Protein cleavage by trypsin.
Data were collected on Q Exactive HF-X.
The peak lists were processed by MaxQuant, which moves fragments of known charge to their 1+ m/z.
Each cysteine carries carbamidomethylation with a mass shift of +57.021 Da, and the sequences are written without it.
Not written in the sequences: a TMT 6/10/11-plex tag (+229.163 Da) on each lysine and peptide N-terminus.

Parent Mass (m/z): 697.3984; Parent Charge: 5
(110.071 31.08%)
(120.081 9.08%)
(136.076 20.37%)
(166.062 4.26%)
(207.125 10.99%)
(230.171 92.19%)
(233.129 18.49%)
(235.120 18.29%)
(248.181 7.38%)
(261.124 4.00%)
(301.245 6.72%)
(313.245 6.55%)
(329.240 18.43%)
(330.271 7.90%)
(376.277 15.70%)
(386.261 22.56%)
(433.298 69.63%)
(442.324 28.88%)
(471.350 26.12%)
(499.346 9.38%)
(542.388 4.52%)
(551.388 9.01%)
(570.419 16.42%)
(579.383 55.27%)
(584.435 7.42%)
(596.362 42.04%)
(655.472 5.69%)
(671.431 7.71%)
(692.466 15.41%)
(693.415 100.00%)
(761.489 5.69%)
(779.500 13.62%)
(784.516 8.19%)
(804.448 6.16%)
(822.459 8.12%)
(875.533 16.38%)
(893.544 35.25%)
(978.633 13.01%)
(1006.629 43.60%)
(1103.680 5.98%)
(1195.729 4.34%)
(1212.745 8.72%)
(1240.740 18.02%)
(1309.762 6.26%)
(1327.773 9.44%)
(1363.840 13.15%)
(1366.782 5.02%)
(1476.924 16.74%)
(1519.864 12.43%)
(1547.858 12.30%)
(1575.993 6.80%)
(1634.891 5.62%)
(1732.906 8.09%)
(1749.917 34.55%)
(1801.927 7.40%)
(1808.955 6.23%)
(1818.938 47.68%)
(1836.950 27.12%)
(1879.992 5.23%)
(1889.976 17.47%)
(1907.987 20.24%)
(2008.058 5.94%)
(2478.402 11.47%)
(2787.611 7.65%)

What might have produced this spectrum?
VIHLSNLPHSGYSDSAVLKLAEPYGK
Confidence: secure

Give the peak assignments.
imm. H at 110.071, imm. Y at 136.076, int PH-CO at 207.125, whole tag at 230.171, int PY-CO at 233.129, int PH at 235.120, int PY at 261.124, a1 at 301.245, b1 at 329.240, y1 at 376.277, y2 at 433.298, b2 at 442.324, int LK at 471.350, int KLA at 542.388, a3 at 551.388, int VLK at 570.419, b3 at 579.383, int LKL at 584.435, y3 at 596.362, int LKLA at 655.472, int KLAE at 671.431, b4 at 692.466, y4 at 693.415, b5-H2O at 761.489, b5 at 779.500, y5-H2O at 804.448, y5 at 822.459, b6-H2O at 875.533, b6 at 893.544, a7 at 978.633, b7 at 1006.629, b8 at 1103.680, a9 at 1212.745, b9 at 1240.740, b10-H2O at 1309.762, b10 at 1327.773, y8 at 1363.840, b11-H2O at 1366.782, y9 at 1476.924, a12 at 1519.864, b12 at 1547.858, y10 at 1575.993, b13 at 1634.891, b14 at 1749.917, a15 at 1808.955, b15-H2O at 1818.938, b15 at 1836.950, a16 at 1879.992, b16-H2O at 1889.976, b16 at 1907.987

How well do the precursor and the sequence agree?
The m/z should be 697.3981 in theory, so the error is +0.4 ppm.

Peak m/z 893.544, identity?
That peak, m/z 893.544, is b6: the first 6 residues (VIHLSN), charge 1+.

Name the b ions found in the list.
b1, b2, b3, b4, b5, b6, b7, b8, b9, b10, b12, b13, b14, b15 and b16.